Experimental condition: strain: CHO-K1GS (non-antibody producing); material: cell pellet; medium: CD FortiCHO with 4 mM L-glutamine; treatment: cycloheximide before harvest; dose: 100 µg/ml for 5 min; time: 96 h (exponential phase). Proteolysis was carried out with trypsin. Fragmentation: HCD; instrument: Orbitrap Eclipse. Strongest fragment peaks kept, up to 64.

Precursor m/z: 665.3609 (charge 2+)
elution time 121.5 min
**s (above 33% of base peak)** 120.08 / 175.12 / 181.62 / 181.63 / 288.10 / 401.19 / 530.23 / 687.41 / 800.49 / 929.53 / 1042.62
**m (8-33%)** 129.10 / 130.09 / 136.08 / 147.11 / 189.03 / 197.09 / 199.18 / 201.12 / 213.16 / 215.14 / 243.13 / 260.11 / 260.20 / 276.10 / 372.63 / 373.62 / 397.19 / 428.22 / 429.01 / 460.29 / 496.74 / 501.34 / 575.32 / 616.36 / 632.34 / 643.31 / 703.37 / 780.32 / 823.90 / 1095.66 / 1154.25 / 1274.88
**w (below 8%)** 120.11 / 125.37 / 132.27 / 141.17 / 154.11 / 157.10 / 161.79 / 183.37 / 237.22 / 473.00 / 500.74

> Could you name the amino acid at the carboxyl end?
Lysine [K].

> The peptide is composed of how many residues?
A total of 11 residues.

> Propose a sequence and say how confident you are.
[Formyl]-C[Carbamidomethyl]VLELADQILK (fairly high, 90%)

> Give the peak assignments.
y1 = 147.11, y2 = 260.20, y4 = 501.34, y5 = 616.36, y6 = 687.41, y7 = 800.49, y8 = 929.53, y9 = 1042.62, b1 = 189.03, b2 = 288.10, b3 = 401.19, b4 = 530.23, b5 = 643.31, y1-H2O = 129.10, y1-NH3 = 130.09, a2 = 260.11, int. VL = 213.16, int. LE-CO = 215.14, int. LE = 243.13, int. LADQ = 428.22

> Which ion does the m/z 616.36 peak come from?
What appears at m/z 616.36 is y5, namely the last 5 residues (DQILK), charge 1+.

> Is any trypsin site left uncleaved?
None.